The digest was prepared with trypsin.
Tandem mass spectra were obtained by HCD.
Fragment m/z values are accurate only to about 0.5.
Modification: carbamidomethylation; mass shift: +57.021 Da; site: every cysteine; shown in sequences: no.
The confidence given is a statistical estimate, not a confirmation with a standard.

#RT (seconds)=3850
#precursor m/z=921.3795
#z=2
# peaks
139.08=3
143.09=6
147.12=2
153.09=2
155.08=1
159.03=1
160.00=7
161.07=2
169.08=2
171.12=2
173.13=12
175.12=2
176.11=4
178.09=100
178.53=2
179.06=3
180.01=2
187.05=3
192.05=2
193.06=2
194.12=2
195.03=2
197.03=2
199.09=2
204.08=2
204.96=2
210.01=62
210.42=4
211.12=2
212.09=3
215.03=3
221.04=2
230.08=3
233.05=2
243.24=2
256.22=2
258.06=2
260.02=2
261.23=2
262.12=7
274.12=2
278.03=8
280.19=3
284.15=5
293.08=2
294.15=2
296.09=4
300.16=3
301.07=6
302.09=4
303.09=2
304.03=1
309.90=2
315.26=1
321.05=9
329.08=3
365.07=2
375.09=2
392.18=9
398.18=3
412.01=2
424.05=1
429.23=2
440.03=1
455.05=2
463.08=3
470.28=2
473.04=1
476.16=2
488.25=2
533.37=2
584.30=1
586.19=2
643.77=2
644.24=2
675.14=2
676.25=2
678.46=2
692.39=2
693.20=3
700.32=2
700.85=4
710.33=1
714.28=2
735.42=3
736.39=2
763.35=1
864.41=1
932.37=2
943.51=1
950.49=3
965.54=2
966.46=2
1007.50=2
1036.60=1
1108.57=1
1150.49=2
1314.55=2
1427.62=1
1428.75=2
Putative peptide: CCAADDKEGCFLLEGP
Confidence in the match: 90%
Chemical formula: C75H116N20O28S3
Share of listed intensity explained: 12%
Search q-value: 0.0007
Precursor neutral mass: 1840.744 Da
Peptide ends: one end was not made by the enzyme
Order taken from the database: K7-E8, G9-E14, G15-P16
Assignments: y2 173.13, b2 321.05, b3 392.18, y3-H2O 284.15, b8 950.49, y4-NH3 398.18, b4 463.08, b6 693.20, b10-NH3 1150.49, b6-H2O 675.14